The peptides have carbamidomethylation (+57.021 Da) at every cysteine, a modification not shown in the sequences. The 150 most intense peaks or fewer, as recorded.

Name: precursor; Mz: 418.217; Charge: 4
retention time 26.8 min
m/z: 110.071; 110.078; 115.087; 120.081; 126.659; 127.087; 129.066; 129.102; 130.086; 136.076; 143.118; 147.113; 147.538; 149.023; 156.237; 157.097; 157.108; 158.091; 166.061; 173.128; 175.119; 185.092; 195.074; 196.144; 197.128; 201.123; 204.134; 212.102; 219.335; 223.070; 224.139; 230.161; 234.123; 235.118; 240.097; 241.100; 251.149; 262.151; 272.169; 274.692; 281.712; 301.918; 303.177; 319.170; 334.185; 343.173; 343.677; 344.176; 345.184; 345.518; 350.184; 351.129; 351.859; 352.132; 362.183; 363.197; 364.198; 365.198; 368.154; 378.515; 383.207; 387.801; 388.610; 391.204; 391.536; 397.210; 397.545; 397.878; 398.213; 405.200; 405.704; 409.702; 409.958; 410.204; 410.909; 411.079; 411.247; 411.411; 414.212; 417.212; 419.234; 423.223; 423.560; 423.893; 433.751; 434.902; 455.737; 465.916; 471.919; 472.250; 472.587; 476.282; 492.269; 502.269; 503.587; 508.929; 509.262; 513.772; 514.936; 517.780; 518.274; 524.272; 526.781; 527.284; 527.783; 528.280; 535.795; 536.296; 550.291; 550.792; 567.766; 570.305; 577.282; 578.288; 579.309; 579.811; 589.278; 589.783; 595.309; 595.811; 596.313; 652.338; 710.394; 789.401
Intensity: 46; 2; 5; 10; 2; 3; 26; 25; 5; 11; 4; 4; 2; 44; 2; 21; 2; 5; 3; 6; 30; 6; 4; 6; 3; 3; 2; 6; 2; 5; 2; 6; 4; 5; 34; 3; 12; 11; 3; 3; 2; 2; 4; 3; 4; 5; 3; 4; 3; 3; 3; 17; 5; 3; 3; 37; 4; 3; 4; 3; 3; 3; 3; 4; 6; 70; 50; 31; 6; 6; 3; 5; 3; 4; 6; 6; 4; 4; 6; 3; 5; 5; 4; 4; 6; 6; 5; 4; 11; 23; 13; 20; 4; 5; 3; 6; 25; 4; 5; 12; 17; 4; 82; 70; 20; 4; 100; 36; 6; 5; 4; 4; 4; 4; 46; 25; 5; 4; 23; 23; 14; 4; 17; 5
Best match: [Gln->pyro-Glu]-QQQLHGERPHLTSR
Confidence: firm
PTMs: cyclisation to pyroglutamate on the N-terminus
Bonds covered: 10 of 13
From protein: Coiled-coil domain-containing protein 137 (CCDC137, Q6PK04)
Location: 269-282
Neutral mass: 1668.839 Da
Interpreted peaks:
imm(H): 110.071
y1-H2O: 157.108
y1-NH3: 158.091
y1: 175.119
a2: 212.102
b2-NH3: 223.070
internal PH: 235.118
b2: 240.097
b2 isotope: 241.100
internal LH: 251.149
y2: 262.151
internal GER: 343.173
y3-H2O: 345.184
b3-NH3: 351.129
b3-NH3 isotope: 352.132
y3: 363.197
y3 isotope: 364.198
b3: 368.154
y10 3+: 397.210
y10 3+ isotope: 397.545
y10 3+ 2nd isotope: 397.878
y10 3+ 3rd isotope: 398.213
y7 2+: 433.751
y11 3+: 434.902
y4: 476.282
y9-H2O 2+: 517.780
y9-NH3 2+: 518.274
y9 2+: 526.781
y9 2+ isotope: 527.284
y9 2+ 2nd isotope: 527.783
y9 2+ 3rd isotope: 528.280
b10-NH3 2+: 589.278
b10-NH3 2+ isotope: 589.783
y10 2+: 595.309
y10 2+ isotope: 595.811
y10 2+ 2nd isotope: 596.313
y6: 710.394

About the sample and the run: Organism(s): Homo sapiens. Proteins were proteolysed with trypsin. Precursor fragmentation: HCD.